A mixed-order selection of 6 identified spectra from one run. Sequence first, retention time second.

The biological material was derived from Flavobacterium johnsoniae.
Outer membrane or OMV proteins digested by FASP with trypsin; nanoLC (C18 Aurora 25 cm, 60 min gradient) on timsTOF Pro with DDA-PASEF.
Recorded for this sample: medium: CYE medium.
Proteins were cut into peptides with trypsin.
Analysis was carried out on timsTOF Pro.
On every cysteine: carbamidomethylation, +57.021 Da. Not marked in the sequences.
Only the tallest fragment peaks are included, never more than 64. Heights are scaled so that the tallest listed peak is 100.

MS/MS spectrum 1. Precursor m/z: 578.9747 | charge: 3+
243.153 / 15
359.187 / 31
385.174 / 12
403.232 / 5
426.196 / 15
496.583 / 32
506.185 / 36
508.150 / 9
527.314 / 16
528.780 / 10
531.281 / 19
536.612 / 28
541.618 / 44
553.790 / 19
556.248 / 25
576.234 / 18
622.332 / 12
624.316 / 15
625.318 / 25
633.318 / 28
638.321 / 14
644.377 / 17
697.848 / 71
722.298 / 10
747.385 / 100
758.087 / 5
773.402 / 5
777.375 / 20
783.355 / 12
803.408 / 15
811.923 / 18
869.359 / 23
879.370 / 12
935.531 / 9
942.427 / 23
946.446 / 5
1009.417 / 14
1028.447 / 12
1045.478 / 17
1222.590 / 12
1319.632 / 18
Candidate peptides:
1. LQVENSEYKIQEVR | 0.99
What each peak is:
m/z 403.232: y3 +EVR
m/z 531.281: y4 +Q
m/z 644.377: y5 +I
m/z 935.531: y7 +YK
m/z 633.318: y10++ +NSE
m/z 697.848: y11++ +E
m/z 747.385: y12++ +V
m/z 624.316: y10-H2O++
m/z 783.355: b7-NH3
Elution time: 39.3 minutes

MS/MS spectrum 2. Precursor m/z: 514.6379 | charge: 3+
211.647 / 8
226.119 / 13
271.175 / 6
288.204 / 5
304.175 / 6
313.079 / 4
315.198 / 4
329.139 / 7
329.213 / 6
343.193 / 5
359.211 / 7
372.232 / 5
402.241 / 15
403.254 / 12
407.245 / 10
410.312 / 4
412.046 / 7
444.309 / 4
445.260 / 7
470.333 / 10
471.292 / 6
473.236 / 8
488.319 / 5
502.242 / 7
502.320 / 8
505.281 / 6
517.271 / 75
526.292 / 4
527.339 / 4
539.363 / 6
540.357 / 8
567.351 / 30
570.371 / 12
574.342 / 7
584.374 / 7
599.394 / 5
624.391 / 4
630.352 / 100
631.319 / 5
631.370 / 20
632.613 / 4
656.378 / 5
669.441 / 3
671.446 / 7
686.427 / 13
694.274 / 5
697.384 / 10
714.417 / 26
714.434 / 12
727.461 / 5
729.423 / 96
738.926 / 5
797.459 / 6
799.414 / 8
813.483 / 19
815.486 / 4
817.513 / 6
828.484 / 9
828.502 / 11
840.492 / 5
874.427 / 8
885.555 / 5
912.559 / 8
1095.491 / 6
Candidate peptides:
1. DKPILFVVIDNLR | 0.99
What each peak is:
m/z 288.204: y2 +LR
m/z 402.241: y3 +N
m/z 517.271: y4 +D
m/z 630.352: y5 +I
m/z 729.423: y6 +V
m/z 828.502: y7 +V
m/z 567.351: b5
m/z 714.417: b6 +F
m/z 813.483: b7 +V
m/z 407.245: b7++
m/z 912.559: b8 +V
m/z 271.175: y2-NH3
m/z 226.119: b2-H2O
m/z 697.384: b6-NH3
m/z 471.292: internal PILF
Elution time: 81.1 minutes

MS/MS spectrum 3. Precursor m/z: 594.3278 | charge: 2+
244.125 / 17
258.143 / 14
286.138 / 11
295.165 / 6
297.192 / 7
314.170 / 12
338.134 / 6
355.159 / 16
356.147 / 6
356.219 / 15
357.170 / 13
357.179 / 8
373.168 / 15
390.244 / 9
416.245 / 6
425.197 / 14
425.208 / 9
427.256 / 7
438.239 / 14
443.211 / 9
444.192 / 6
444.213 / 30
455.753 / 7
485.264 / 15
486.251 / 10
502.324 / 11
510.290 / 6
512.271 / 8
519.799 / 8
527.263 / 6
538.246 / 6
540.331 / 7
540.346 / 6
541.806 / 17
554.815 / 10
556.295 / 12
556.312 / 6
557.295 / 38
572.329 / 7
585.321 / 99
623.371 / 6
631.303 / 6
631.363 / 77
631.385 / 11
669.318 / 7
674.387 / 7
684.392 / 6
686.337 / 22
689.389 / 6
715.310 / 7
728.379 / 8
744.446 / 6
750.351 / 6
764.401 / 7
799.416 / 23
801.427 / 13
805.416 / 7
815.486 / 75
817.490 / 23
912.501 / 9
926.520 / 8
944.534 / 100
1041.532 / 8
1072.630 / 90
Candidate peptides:
1. DKEALEIIEK | 0.99
What each peak is:
m/z 502.324: y4
m/z 631.363: y5 +E
m/z 744.446: y6 +L
m/z 815.486: y7 +A
m/z 944.534: y8 +E
m/z 1072.630: y9 +K
m/z 244.125: b2 +DK
m/z 373.168: b3 +E
m/z 444.213: b4 +A
m/z 557.295: b5 +L
m/z 686.337: b6 +E
m/z 799.416: b7 +I
m/z 912.501: b8 +I
m/z 1041.532: b9 +E
m/z 258.143: y2-H2O
m/z 926.520: y8-H2O
m/z 355.159: b3-H2O
m/z 356.147: b3-NH3
m/z 669.318: b6-NH3
m/z 512.271: b9-H2O++
m/z 585.321: precursor-H2O++
m/z 314.170: internal EAL
m/z 356.219: internal LEI
m/z 427.256: internal ALEI
m/z 443.211: internal EALE
Elution time: 41.2 minutes

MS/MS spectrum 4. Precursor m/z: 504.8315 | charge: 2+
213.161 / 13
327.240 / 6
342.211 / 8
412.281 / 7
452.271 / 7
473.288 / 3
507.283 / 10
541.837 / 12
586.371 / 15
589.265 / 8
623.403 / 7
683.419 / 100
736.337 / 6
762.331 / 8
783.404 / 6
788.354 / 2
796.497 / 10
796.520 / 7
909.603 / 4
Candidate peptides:
1. VLIPIQVAR | 0.99
What each peak is:
m/z 473.288: y4
m/z 586.371: y5 +I
m/z 683.419: y6 +P
m/z 342.211: y6++
m/z 796.497: y7 +I
m/z 909.603: y8 +L
m/z 213.161: b2 +VL
Elution time: 64.9 minutes

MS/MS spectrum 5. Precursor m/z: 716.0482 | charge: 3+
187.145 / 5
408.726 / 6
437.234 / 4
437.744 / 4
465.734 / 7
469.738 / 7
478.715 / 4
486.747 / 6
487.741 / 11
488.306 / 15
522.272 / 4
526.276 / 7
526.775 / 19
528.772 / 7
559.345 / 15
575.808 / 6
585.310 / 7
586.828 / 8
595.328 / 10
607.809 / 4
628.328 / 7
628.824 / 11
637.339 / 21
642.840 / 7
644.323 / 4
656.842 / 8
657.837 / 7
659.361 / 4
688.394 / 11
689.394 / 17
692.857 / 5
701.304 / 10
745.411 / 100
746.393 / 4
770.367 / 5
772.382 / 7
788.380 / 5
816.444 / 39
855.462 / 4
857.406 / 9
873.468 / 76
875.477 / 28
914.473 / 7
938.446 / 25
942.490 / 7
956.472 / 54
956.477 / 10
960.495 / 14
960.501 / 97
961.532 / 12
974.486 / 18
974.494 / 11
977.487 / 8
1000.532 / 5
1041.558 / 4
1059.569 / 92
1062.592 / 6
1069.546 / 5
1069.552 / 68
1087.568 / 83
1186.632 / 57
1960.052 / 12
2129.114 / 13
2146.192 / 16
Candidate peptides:
1. VSIDKDNTTIVSGAGEADIIK | 0.99
What each peak is:
m/z 187.145: y3++ +IIK
m/z 488.306: y4 +D
m/z 559.345: y5 +A
m/z 688.394: y6 +E
m/z 745.411: y7 +G
m/z 816.444: y8 +A
m/z 408.726: y8++
m/z 873.468: y9 +G
m/z 437.234: y9++
m/z 960.501: y10 +S
m/z 1059.569: y11 +V
m/z 586.828: y12++ +I
m/z 1960.052: y19
m/z 772.382: b7
m/z 974.486: b9 +TT
m/z 487.741: b9++
m/z 1087.568: b10 +I
m/z 1186.632: b11 +V
m/z 637.339: b12++ +S
m/z 1000.532: b20++
m/z 855.462: y9-H2O
m/z 942.490: y10-H2O
m/z 1041.558: y11-H2O
m/z 956.472: b9-H2O
m/z 1069.552: b10-H2O
m/z 585.310: b11-NH3++
m/z 628.328: b12-H2O++
m/z 628.824: b12-NH3++
m/z 656.842: b13-H2O++
m/z 692.857: b14-NH3++
Elution time: 57.1 minutes

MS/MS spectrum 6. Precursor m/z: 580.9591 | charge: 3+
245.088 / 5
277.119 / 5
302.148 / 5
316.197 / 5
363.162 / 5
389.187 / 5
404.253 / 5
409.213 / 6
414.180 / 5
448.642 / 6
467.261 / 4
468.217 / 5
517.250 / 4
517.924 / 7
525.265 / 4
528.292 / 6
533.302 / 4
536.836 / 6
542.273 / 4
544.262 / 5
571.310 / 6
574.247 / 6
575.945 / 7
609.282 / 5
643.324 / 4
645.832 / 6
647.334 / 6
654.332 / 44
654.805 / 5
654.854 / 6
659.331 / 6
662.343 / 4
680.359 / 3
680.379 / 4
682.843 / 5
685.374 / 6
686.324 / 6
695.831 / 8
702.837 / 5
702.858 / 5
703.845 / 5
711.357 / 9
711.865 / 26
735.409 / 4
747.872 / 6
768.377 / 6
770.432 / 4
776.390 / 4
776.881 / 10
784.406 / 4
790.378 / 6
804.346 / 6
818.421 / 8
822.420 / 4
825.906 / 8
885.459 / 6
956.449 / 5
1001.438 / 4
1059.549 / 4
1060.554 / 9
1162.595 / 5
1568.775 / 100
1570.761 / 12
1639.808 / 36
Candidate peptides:
1. TAFNFTLEHFEKEK | 0.99
What each peak is:
m/z 404.253: y3 +KEK
m/z 533.302: y4 +E
m/z 680.359: y5 +F
m/z 409.213: y6++ +H
m/z 1059.549: y8 +LE
m/z 654.332: y10++ +FT
m/z 711.357: y11++ +N
m/z 1568.775: y12 +F
m/z 1639.808: y13 +A
m/z 662.343: y5-H2O
m/z 645.832: y10-NH3++
m/z 702.837: y11-NH3++
m/z 776.390: y12-NH3++
m/z 302.148: b3-H2O
m/z 277.119: internal FE
m/z 414.180: internal EHF
m/z 542.273: internal HFEK
Elution time: 59.4 minutes